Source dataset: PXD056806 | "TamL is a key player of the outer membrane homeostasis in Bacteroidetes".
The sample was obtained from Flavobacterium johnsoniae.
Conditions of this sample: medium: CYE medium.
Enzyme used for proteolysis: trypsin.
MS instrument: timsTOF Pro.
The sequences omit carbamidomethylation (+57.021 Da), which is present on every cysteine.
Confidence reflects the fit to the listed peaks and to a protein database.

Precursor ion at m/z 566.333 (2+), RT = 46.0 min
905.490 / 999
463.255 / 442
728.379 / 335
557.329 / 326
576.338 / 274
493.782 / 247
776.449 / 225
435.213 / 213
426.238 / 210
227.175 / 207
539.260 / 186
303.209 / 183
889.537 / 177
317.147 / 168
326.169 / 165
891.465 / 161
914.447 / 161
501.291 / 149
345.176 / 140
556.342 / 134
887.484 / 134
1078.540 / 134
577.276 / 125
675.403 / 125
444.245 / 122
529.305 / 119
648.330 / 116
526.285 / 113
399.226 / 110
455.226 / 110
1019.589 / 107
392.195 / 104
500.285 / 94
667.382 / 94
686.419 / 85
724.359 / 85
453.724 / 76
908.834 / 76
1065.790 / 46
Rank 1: LLETVITQSK [very strong]
Molecular formula: C50H90N12O17
Calculated mass: 1130.6547 Da
Measured neutral mass: 1130.651 Da
Order taken from the database: T7-K10
Fragment matches: 463.255 -> y4; 576.338 -> y5 +I; 675.403 -> y6 +V; 776.449 -> y7 +T; 905.490 -> y8 +E; 227.175 -> b2 +LL; 556.342 -> b5 +ETV; 345.176 -> y3-NH3; 887.484 -> y8-H2O; 444.245 -> y8-H2O++; 557.329 -> p-H2O++; 317.147 -> internal TQS